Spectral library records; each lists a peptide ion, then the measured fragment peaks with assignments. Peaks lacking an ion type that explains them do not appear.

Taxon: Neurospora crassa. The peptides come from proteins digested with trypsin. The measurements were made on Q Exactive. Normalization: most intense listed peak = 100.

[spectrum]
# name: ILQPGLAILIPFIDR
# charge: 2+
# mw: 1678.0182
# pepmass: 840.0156
m/z|相対強度|帰属
101.071|86|Imm-Q
120.081|22|Imm-F
155.081|27|int(PG)
157.133|5|int(LA-CO)
175.119|52|y1
183.149|6|int(IP-CO)
185.129|9|int(LA)
199.180|73|a2
211.144|5|int(IP)
217.135|6|int(PF-CO)
226.119|7|int(QP)
227.175|47|b2
242.149|19|int(LQ)
245.128|8|int(PF)
268.165|45|int(PGL)
273.117|4|y2-NH3
290.145|5|y2
298.211|7|int(LAI)
339.202|60|int(LQP)
355.233|17|b3
358.211|4|int(IPF)
411.295|5|int(LAIL)
424.293|13|a4
452.286|32|b4
473.240|6|int(PFID)
565.370|30|int(PGLAIL)
630.324|14|y5-NH3
647.350|88|y5
717.926|21|y13-H2O++
760.433|44|y6
873.518|69|y7
986.601|47|y8
1057.638|52|y9
1170.726|9|y10
1227.742|19|y11
1324.795|100|y12
Match confidence: secure

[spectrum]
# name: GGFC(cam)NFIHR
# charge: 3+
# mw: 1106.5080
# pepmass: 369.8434
m/z|相対強度|帰属
110.072|9|Imm-H
112.087|3|Imm-R-NH3
115.050|6|b2
120.081|100|Imm-F
133.043|13|Imm-C(cam)
157.108|2|y1-H2O
158.092|3|y1-NH3
175.119|29|y1
234.122|3|a3
251.150|2|int(IH)
262.117|2|b3
275.081|8|int(C(cam)N)
294.165|3|y2-H2O
295.150|4|y2-NH3
308.106|2|int(FC(cam))
312.178|22|y2
415.192|4|y6-NH3++
422.149|6|b4
423.705|3|y6++
425.262|13|y3
572.331|13|y4
669.347|2|y5-NH3
686.373|9|y5
846.404|3|y6
Match confidence: secure

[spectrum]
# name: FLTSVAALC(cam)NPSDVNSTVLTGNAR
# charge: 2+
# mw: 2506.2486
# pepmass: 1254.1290
m/z|相対強度|帰属
120.081|24|Imm-F
175.119|21|y1
215.139|7|int(LT)
233.164|34|a2
240.134|16|int(SVA-H2O)
242.150|8|int(VAA)
246.156|6|y2
258.145|7|int(SVA)
261.160|40|b2
270.145|18|int(TSV-H2O)
275.081|9|int(C(cam)N)
288.156|6|int(TSV)
329.182|5|int(SVAA)
344.198|18|b3-H2O
362.205|19|b3
417.219|64|y4
431.229|25|b4-H2O
518.269|55|y5
530.298|16|b5-H2O
601.331|19|b6-H2O
631.351|86|y6
672.365|25|b7-H2O
690.380|6|b7
730.417|27|y7
785.448|18|b8-H2O
831.465|16|y8
918.493|17|y9
1032.542|37|y10
1131.620|47|y11
1246.628|9|y12
1333.652|8|y13
1412.705|9|y14-H2O
1413.691|6|y14-NH3
1430.726|100|y14
1544.767|35|y15
1687.744|6|y16-NH3
1704.808|37|y16
1817.859|9|y17
1888.884|16|y18
Match confidence: secure

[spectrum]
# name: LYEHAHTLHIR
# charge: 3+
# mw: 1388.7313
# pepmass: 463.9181
m/z|相対強度|帰属
102.056|5|Imm-E
110.072|100|Imm-H
112.087|9|Imm-R-NH3
136.076|100|Imm-Y
158.092|10|y1-NH3
175.119|62|y1
249.160|40|a2
288.202|13|y2
320.133|5|int(EHA-H2O)
338.146|9|int(EHA)
408.233|4|y3-NH3
415.244|4|y7-H2O++
424.249|5|y7++
425.262|24|y3
430.171|15|int(YEH)
483.770|4|y8-H2O++
492.778|8|y8++
538.345|13|y4
638.831|5|y10++
639.395|34|y5
776.452|35|y6
847.487|37|y7
Match confidence: secure